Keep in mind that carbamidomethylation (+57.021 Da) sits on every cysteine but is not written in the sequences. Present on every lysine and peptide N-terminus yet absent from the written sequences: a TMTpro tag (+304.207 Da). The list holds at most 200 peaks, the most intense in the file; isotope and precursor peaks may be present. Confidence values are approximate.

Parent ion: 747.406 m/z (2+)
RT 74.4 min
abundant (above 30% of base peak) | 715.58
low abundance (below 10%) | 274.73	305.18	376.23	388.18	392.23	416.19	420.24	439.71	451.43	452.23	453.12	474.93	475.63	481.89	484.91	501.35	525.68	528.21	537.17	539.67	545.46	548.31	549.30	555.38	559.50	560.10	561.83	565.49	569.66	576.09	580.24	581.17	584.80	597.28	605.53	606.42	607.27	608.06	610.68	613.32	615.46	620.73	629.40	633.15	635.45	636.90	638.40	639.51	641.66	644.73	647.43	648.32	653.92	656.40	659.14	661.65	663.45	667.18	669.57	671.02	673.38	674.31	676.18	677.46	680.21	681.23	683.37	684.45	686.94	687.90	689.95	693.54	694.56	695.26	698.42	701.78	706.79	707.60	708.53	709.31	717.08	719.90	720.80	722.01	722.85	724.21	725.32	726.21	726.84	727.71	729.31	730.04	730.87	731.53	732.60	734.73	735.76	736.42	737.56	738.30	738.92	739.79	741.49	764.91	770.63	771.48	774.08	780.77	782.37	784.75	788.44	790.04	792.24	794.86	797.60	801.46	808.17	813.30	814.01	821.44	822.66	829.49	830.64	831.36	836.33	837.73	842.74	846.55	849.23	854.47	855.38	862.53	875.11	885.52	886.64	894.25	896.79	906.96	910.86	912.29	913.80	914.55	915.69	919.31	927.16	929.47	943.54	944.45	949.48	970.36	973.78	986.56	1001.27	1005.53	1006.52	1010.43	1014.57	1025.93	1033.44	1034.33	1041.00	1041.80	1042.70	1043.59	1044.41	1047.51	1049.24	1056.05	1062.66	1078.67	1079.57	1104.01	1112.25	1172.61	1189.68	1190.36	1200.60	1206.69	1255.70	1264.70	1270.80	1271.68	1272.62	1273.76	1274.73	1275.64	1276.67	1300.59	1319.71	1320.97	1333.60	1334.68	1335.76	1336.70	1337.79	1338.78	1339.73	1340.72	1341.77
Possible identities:
* M(ox)LQQQEQLR - probable
Chemical formula: C56[13C]7H109N17[15N]2O20S
Monoisotopic mass: 1492.7993 Da
Bonds covered: 1 of 8
From protein: Pericentriolar material 1 protein (PCM1, Q15154)
Location: 286-294
Species: Homo sapiens
Precursor neutral mass: 1492.797 Da
Order not shown by the fragments: L2-R9
Fragment ions:
1042.70,y8

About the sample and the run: Sample organism: Homo sapiens. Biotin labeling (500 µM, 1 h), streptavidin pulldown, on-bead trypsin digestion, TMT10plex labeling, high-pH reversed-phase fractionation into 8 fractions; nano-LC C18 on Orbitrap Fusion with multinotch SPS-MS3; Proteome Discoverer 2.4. Recorded for this sample: strain: HEK293A; material: cells; extract: streptavidin pulldown of biotinylated proteins; multiplexed conditions: Galphaq(Q209L)-TurboID, Galphaq(wild type)-TurboID, TurboID-CaaX control. Protease: trypsin. Note that the data were acquired on Orbitrap Fusion with CID fragmentation. Low-resolution MS/MS; allow 0.5 m/z on fragment masses.